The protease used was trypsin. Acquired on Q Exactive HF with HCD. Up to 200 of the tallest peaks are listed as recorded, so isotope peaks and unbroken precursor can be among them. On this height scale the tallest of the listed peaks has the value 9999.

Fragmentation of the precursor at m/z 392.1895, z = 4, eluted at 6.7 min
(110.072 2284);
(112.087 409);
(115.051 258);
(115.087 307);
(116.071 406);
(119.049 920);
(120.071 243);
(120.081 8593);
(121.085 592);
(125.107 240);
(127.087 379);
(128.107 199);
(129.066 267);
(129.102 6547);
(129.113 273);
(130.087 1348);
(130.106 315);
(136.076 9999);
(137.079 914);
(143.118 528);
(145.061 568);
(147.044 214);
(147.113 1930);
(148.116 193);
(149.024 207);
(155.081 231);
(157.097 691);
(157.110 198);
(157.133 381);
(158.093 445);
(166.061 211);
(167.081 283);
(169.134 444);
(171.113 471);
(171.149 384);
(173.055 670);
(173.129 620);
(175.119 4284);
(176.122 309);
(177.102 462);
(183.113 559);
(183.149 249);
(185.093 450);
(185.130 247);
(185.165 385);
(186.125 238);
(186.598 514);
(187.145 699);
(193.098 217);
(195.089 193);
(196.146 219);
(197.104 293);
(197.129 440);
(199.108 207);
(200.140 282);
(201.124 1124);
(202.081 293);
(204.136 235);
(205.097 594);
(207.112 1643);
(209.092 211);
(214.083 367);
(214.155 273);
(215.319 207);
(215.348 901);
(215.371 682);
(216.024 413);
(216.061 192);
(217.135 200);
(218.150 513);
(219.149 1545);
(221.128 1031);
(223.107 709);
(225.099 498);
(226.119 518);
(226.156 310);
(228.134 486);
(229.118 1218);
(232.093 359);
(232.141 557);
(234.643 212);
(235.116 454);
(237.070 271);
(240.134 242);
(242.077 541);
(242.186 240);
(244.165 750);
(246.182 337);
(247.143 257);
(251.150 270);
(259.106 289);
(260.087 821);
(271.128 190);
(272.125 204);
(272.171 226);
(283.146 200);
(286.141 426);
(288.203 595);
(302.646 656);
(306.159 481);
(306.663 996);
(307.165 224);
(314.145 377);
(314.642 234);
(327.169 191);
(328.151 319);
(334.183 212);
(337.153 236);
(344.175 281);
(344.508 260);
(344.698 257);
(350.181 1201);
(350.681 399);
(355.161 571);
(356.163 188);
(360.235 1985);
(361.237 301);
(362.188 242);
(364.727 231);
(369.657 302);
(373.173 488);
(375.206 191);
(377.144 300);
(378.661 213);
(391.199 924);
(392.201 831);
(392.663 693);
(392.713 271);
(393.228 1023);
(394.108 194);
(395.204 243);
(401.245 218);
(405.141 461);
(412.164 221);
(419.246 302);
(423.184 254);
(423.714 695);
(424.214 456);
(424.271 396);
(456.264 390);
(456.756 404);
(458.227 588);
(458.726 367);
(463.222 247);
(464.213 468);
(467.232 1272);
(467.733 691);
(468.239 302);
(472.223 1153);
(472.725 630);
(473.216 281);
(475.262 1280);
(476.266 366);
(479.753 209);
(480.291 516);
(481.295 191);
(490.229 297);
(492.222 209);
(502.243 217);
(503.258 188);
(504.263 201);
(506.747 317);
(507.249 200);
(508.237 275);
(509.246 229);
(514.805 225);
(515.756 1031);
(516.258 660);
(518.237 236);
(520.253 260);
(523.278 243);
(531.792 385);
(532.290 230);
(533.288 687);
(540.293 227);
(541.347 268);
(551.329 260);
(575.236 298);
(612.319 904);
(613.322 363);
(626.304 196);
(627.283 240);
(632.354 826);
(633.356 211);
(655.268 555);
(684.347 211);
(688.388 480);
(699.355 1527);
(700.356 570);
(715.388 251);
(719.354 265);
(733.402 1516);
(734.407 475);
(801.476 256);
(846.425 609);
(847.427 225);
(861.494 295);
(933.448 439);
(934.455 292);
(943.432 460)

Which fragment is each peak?
- 175.119: y1
- 360.235: y3
- 475.262: y4
- 612.319: y5
- 306.663: y5^2+
- 699.355: y6
- 350.181: y6^2+
- 846.425: y7
- 423.714: y7^2+
- 933.448: y8
- 467.232: y8^2+
- 515.756: y9^2+
- 344.175: y9^3+
- 229.118: b2
- 286.141: b3
- 373.173: b4
- 157.110: y1-H2O
- 158.093: y1-NH3
- 458.227: y4-NH3
- 506.747: y9-H2O^2+
- 355.161: b4-H2O
- 201.124: a2
- 145.061: int(GS)
- 157.097: int(PS-CO)
- 167.081: int(PS-H2O)
- 173.055: int(DG)
- 185.093: int(PS)
- 186.125: int(GK)
- 197.104: int(SH-CO)
- 225.099: int(SH)
- 242.077: int(DGS-H2O)
- 260.087: int(DGS)
- 110.072: imm. H
- 112.087: imm. R-NH3
- 120.081: imm. F
- 129.113: imm. R
- 136.076: imm. Y
- 121.085: imm. F M+1
- 137.079: imm. Y M+1
- 176.122: y1 M+1
- 307.165: y5^2+ M+1
- 344.508: y9^3+ M+1
- 350.681: y6^2+ M+1
- 356.163: b4-H2O M+1
- 361.237: y3 M+1
- 424.214: y7^2+ M+1
- 467.733: y8^2+ M+1
- 468.239: y8^2+ M+2
- 476.266: y4 M+1
- 507.249: y9-H2O^2+ M+1
- 516.258: y9^2+ M+1
- 613.322: y5 M+1
- 700.356: y6 M+1
- 847.427: y7 M+1
- 934.455: y8 M+1

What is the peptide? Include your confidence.
1) IDGSYPSFSHDGKR (almost certain, 99%)

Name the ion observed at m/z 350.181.
The ion observed at m/z 350.181 is y6^2+. It represents the last 6 residues (SHDGKR), charge 2+.

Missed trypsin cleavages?
1 missed, following K13.

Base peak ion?
Ion imm. Y is the peak at m/z 136.076: the immonium ion of tyrosine.

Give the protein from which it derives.
Dipeptidylpeptidase IV N-terminal domain-containing protein (BRADI_1g02270v3, A0A0Q3GP71), residues 440 to 453.